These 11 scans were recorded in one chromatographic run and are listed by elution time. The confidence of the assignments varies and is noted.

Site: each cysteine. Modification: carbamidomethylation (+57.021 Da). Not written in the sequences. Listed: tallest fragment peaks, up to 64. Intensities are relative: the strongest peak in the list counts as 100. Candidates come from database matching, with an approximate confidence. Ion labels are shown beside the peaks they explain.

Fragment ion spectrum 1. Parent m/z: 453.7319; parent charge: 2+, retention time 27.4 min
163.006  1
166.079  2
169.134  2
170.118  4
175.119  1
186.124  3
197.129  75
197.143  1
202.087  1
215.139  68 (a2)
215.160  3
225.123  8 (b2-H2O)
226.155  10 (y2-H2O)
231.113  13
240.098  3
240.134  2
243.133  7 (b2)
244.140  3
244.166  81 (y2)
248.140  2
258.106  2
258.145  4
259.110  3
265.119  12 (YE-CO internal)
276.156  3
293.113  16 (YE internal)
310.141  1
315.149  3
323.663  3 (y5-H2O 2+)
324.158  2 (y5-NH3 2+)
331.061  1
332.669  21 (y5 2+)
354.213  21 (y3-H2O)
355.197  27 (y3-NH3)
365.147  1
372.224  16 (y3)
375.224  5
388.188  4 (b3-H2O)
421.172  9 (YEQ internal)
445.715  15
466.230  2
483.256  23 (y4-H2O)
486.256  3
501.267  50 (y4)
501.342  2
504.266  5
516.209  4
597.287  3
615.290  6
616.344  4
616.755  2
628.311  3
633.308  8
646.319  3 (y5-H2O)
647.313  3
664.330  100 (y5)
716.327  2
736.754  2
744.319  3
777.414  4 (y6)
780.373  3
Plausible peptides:
1. EIYEQPK - secure

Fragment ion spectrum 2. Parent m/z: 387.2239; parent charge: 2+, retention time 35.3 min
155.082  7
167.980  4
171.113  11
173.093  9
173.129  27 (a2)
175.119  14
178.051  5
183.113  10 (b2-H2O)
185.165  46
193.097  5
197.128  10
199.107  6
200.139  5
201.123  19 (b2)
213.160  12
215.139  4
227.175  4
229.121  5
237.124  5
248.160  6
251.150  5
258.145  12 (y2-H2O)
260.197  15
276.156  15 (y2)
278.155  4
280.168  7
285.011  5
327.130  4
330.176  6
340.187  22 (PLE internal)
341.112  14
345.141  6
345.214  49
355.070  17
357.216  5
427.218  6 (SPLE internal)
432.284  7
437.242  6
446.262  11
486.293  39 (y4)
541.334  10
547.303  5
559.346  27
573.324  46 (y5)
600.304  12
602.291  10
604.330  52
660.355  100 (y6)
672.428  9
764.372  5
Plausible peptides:
1. ISSPLEK - probable

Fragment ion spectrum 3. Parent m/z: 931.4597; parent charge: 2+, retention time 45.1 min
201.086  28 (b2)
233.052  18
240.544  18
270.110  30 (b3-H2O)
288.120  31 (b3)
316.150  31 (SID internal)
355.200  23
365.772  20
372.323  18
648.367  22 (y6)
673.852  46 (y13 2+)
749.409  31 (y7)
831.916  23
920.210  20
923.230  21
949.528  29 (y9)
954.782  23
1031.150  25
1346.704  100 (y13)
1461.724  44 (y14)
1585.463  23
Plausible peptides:
1. AESIDPDANTVTTQSGKK - probable

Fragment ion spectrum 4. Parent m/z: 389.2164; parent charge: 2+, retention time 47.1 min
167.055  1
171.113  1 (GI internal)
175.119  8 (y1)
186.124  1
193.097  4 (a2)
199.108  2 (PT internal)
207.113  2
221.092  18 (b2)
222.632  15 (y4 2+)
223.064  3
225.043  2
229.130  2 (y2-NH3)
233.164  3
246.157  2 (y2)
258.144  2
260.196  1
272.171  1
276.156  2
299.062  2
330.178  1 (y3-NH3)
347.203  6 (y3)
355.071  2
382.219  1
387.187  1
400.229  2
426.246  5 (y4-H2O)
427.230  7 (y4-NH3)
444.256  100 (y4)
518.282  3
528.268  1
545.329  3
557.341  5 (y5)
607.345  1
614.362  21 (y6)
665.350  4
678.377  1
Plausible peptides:
1. YGIPTAR - secure

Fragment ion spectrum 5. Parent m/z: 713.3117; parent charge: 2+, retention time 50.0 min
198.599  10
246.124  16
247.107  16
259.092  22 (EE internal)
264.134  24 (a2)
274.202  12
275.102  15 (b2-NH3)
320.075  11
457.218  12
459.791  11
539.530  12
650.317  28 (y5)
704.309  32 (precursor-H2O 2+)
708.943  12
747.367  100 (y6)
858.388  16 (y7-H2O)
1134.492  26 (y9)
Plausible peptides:
1. QYEEEPPENYK - probable

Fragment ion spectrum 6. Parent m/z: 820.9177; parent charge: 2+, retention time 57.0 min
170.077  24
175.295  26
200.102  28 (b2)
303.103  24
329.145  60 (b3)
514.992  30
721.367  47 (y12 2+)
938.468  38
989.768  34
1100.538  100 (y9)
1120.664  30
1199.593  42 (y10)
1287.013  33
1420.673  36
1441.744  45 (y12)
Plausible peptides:
1. AQELVYASRPYSEK - probable

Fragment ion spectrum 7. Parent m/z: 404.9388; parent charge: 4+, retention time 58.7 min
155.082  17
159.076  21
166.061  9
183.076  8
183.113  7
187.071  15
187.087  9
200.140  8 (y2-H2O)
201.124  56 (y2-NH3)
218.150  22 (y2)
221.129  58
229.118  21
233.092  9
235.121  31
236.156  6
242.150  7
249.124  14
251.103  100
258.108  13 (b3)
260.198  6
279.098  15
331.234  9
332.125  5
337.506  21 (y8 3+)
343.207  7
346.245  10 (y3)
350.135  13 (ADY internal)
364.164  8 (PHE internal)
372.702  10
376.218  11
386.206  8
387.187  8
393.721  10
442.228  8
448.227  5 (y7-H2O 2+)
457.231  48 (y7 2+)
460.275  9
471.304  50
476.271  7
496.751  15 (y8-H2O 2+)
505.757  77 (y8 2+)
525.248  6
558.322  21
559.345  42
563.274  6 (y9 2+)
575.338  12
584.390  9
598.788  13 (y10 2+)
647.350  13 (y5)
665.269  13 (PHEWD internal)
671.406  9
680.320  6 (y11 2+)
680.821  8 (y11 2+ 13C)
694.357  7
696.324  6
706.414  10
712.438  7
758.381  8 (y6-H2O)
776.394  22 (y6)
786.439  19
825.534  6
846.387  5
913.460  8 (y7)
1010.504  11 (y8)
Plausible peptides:
1. AADYADPHEWDKAK - secure

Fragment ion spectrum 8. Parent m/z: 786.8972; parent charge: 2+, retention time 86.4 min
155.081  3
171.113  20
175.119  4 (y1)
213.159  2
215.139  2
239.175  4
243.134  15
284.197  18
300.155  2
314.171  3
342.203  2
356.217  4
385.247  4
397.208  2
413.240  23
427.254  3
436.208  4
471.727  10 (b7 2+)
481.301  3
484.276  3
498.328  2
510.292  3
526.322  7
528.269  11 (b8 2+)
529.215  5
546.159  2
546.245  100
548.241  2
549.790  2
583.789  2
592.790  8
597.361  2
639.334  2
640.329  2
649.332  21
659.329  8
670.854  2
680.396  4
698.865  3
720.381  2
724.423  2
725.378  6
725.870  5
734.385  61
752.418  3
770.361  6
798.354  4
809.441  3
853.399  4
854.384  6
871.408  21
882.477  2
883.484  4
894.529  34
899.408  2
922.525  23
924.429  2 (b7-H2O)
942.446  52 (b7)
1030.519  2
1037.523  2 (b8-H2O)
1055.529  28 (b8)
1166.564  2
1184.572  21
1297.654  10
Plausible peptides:
1. TRM[+15.9949]INYFLLDDR - uncertain

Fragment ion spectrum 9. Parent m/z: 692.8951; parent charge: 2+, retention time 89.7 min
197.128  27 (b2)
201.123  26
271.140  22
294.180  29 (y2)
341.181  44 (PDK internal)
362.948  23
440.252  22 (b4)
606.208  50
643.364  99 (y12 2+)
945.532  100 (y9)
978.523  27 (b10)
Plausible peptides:
1. VPDKPGIAAEIFK - probable

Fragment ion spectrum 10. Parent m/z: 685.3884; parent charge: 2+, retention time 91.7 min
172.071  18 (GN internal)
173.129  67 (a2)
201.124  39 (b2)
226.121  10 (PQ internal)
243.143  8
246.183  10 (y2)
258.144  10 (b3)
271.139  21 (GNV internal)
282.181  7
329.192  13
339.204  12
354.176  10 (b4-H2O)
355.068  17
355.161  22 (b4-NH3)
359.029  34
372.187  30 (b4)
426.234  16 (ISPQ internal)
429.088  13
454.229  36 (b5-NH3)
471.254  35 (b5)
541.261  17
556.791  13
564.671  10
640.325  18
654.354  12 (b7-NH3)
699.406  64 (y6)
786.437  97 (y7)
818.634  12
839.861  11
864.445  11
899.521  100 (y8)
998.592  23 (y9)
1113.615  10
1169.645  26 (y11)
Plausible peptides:
1. SLGNVISPQEVVK - secure

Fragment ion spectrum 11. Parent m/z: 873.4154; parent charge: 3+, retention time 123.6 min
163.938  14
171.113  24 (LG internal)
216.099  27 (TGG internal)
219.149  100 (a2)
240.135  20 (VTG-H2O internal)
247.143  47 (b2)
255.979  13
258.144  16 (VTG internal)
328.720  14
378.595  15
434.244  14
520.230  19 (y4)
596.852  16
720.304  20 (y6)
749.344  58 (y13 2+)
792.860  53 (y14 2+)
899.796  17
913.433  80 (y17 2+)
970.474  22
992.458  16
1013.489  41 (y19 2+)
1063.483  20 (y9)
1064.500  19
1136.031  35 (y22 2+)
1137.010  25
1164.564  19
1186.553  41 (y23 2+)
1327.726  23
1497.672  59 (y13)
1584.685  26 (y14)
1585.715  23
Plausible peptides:
1. FVTGGMSLGALSPEAHETIAEACNR - probable

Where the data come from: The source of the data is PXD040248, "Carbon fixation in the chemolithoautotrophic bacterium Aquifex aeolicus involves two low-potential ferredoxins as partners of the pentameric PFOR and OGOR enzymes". Species sampled: Aquifex aeolicus. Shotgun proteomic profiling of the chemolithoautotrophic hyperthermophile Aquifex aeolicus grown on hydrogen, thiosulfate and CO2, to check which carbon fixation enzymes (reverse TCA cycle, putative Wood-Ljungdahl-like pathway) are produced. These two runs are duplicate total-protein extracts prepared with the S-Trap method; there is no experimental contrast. Sample conditions: strain: VF5; material: cells; medium: SME mineral medium with H2/CO2 and thiosulfate; time: late exponential phase; extract: soluble fraction. Proteins were digested with trypsin. The instrument was Q Exactive, and the fragmentation method was HCD.